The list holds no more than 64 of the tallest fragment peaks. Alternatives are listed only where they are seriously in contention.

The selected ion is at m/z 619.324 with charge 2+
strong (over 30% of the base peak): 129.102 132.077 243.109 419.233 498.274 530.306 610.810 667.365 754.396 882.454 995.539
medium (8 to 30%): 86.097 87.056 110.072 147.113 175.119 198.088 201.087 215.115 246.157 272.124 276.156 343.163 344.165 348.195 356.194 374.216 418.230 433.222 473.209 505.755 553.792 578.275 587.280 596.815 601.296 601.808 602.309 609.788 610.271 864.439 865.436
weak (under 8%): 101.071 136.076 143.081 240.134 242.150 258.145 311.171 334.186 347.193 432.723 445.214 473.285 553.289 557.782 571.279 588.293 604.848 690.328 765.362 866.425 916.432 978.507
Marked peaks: y1 +R 175.12, y2 +A 246.16, y3 +Q 374.22, y4 +V 473.29, y5 +G 530.31, y6 +H 667.37, y6²⁺ 334.19, y7 +S 754.40, y8 +Q 882.45, y9 +L 995.54, y9²⁺ 498.27, b2 +[Carbamidomethyl]-GQ 243.11, b3 +L 356.19, b5 +QS 571.28, b7 +HG 765.36, b8 +V 864.44, b8²⁺ 432.72, y8-NH3 865.44, y8-NH3²⁺ 433.22, y9-NH3 978.51, y10-NH3²⁺ 553.79, b6-H2O 690.33, a1 87.06, a2 215.12, prec-NH3²⁺ 610.81, QL internal 242.15, imm(L/I) 86.10, imm(Q) 101.07, imm(H) 110.07
Best hit: [Carbamidomethyl]-GQLQSHGVQAR
Match confidence: likely, 70%
Lower-ranked matches: other (unlikely, 30%)

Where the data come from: The material is from Homo sapiens. The protease here was trypsin. Fragmentation was carried out by HCD, with Q Exactive HF as the instrument.